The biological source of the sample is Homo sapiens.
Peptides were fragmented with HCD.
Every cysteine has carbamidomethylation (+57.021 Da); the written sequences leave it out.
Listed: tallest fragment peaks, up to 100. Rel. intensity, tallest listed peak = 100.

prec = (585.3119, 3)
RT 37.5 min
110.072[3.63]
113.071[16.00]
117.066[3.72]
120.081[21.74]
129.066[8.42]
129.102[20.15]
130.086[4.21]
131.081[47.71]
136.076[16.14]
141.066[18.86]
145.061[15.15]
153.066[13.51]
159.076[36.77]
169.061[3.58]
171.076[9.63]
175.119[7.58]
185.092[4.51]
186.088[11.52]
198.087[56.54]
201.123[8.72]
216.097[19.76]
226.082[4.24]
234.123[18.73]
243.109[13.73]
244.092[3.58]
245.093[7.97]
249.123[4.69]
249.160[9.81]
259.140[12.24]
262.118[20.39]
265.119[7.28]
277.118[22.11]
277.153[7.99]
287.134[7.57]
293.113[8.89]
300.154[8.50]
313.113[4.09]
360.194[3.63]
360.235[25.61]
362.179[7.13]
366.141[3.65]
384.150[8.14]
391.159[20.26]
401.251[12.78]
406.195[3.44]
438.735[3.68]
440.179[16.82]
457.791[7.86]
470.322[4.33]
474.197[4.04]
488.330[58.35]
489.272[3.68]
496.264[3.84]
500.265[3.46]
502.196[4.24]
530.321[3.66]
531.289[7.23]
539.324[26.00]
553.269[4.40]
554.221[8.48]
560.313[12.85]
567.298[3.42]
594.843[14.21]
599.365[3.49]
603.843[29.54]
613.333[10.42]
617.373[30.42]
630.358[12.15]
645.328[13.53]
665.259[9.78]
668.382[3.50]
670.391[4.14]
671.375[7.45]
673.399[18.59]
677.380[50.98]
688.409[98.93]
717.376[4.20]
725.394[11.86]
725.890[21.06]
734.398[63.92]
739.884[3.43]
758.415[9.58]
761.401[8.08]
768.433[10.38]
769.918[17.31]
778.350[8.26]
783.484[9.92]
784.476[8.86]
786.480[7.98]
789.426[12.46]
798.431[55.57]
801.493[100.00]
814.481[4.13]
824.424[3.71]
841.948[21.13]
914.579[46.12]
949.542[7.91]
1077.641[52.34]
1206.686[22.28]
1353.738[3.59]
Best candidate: ASGANFEYIIAEKRGK (0.99)
Modifications: none
Chemical formula: C78H124N22O24
Mass error: -1.1 ppm
Matched intensity: 81%
Protein match: Enoyl-CoA hydratase, mitochondrial (ECHS1, P30084)
Residues: 28-43
Measured neutral mass: 1752.914 Da
Residues the ladder does not order: R14-K16
Fragment assignments: 360.24: y3, 488.33: y4, 617.37: y5, 688.41: y6, 801.49: y7, 401.25: y7^2, 914.58: y8, 457.79: y8^2, 1077.64: y9, 539.32: y9^2, 1206.69: y10, 603.84: y10^2, 677.38: y11^2, 734.40: y12^2, 769.92: y13^2, 798.43: y14^2, 841.95: y15^2, 159.08: b2, 216.10: b3, 287.13: b4, 129.10: y1-18, 130.09: y1-17, 470.32: y4-18, 599.37: y5-18, 783.48: y7-18, 530.32: y9-18^2, 594.84: y10-18^2, 725.39: y12-18^2, 725.89: y12-17^2, 761.40: y13-17^2, 789.43: y14-18^2, 141.07: b2-18, 198.09: b3-18, 384.15: b5-17, 131.08: a2, 259.14: a4, 117.07: internal SG-28, 129.07: internal GA, 145.06: internal SG, 186.09: internal AN, 234.12: internal NF-28, 243.11: internal GAN, 249.12: internal FE-28, 249.16: internal YI-28, 262.12: internal NF, 265.12: internal EY-28, 277.12: internal FE, 277.15: internal YI, 293.11: internal EY, 391.16: internal NFE, 406.20: internal EYI, 440.18: internal FEY, 553.27: internal FEYI, 554.22: internal NFEY, 120.08: F immonium, 136.08: Y immonium